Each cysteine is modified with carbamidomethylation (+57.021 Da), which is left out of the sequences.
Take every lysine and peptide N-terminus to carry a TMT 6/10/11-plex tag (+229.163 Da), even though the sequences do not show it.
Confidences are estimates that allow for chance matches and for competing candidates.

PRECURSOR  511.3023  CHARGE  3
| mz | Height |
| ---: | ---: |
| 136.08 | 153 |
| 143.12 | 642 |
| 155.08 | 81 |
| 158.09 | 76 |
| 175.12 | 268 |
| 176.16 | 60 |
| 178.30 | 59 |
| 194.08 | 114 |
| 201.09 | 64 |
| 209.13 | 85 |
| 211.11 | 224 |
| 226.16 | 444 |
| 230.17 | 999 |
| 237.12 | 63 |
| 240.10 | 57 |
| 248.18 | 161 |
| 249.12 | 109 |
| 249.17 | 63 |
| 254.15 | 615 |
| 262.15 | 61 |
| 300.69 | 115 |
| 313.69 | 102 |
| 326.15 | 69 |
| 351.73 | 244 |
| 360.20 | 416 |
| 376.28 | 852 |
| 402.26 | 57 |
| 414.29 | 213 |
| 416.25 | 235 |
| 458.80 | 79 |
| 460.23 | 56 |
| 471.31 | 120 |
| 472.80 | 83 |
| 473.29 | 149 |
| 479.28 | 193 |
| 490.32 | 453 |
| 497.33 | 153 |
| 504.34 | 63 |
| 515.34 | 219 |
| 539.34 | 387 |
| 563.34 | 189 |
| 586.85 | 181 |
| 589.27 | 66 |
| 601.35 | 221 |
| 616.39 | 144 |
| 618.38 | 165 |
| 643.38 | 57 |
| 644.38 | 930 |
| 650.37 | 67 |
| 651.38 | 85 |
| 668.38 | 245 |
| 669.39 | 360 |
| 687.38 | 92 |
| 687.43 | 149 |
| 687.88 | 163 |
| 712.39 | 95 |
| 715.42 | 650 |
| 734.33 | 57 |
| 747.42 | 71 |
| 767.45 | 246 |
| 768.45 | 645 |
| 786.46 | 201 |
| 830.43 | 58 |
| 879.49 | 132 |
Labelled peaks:
175.12: y1
360.20: y3
830.43: y7
351.73: b2^2
416.25: b3^2
472.80: b4^2
586.85: b6^2
158.09: y1-17
230.17: whole tag
Best match: KDEILDGQR, probability 90%
Elemental formula: C60[13C]8H116N16[15N]2O21
Calculated mass: 1530.8772 Da
Cleavages seen: 5 of 8
Source protein: Activating signal cointegrator 1 (Trip4, Q9QXN3)
Protein positions: 89-97
Species: Mus musculus
Neutral mass: 1530.885 Da

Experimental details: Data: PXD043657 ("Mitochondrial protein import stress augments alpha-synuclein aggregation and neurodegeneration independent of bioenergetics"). The sample material stems from Mus musculus. Triton X-100 insoluble spinal cord fraction, EasyPep trypsin/Lys-C digestion, TMT labelling, pooled, high-pH reversed-phase fractionation into 8 fractions, 135 min nanoLC gradient, Orbitrap Fusion Lumos, MS2 at 50k resolution. Recorded for this sample: material: spinal cord, Triton X-100 insoluble fraction; extract: 0.5% Triton X-100 insoluble fraction. The proteins were cleaved with trypsin. Spectrometer: Orbitrap Fusion Lumos.